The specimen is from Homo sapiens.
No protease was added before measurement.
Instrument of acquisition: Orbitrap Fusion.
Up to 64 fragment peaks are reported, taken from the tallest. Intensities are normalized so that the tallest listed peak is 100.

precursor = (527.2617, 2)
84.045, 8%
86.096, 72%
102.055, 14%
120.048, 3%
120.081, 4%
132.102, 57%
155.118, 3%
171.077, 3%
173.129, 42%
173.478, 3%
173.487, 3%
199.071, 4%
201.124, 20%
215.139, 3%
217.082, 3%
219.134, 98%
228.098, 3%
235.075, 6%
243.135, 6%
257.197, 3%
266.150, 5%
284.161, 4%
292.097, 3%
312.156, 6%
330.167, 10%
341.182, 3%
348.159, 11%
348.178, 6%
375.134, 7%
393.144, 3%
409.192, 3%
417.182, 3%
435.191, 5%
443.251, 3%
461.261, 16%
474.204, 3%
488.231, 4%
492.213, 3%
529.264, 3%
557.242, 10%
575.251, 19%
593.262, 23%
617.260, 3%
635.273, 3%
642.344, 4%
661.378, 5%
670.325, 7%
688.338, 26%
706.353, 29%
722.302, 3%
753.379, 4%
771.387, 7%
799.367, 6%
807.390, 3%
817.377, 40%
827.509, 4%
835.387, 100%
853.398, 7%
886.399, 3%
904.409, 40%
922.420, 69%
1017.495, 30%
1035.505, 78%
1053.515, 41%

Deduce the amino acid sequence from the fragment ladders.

The precursor is at m/z 527.2617, its charge is 2+, and its neutral mass is 1052.509 Da.

In the y series, reading runs from the C-terminus and begins at water plus a proton (19.018):
y1 132.102: +113.084 = L/I
y2 219.134: +87.032 = S
y3 348.178: +129.044 = E
y4 461.261: +113.083 = L/I
y? 853.398: +392.137 = a gap, left open
Subtract the last y ion from the whole peptide (MH+): 200.12 = perhaps L/I + S, or T + V (order unknown)

b series from the N-terminal end, starting value H+ (1.007):
b2 201.124: +200.117 = perhaps L/I + S, or T + V (order unknown)
b3 348.159: +147.035 = M(+15.99)
b4 435.191: +87.032 = S
b5 492.213: +57.022 = G
b6 593.262: +101.049 = T
b8 835.387: +242.125 = perhaps E + L/I, or K + N (order unknown)
b9 922.420: +87.033 = S
MH+ - H2O - last b ion: 113.09 = L/I

That gives [200.117]M[Oxidation]SGTLESL; these steps do not settle the rest. L is written for L/I.

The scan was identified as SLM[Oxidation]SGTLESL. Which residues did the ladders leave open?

- SL: calculated 200.116, observed 200.117
Its calculated mass is 1052.506 Da, and the precursor gives 1052.509.

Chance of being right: 99%
Peak identities: 132.102 y1; 219.134 y2; 348.178 y3; 461.261 y4; 853.398 y8; 201.124 b2; 348.159 b3; 435.191 b4; 492.213 b5; 593.262 b6; 835.387 b8; 922.420 b9; 330.167 y3-H2O; 443.251 y4-H2O; 284.161 b3-CH4SO; 417.182 b4-H2O; 474.204 b5-H2O; 529.264 b6-CH4SO; 575.251 b6-H2O; 642.344 b7-CH4SO; 688.338 b7-H2O; 771.387 b8-CH4SO; 817.377 b8-H2O; 904.409 b9-H2O; 173.129 a2; 807.390 a8; 1053.515 p; 199.071 int ES-H2O; 215.139 int TL; 217.082 int ES; 235.075 int M[Oxidation]S; 243.135 int LE; 292.097 int M[Oxidation]SG; 393.144 int M[Oxidation]SGT; 84.045 immonium E-H2O; 86.096 immonium L/I; 102.055 immonium E